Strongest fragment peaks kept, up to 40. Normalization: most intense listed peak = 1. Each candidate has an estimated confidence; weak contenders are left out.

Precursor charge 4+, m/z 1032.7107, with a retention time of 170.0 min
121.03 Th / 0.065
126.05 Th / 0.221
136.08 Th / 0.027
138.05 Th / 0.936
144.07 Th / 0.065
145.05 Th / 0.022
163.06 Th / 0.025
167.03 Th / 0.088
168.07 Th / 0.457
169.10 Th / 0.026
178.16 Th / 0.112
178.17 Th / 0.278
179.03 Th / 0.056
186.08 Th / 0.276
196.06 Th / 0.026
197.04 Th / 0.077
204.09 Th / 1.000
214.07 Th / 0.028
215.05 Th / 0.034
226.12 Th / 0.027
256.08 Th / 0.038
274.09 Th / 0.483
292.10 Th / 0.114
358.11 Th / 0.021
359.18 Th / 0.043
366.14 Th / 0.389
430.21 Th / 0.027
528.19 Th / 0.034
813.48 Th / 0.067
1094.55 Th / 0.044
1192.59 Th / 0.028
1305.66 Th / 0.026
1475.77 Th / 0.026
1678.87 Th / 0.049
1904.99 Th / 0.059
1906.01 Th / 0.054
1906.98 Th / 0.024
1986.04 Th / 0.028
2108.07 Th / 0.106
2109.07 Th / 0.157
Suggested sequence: no reliable match

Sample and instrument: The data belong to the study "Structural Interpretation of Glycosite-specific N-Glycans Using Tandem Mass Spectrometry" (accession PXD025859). Proteins were subjected to digestion with trypsin. Instrument and fragmentation method: Orbitrap Fusion Lumos, HCD.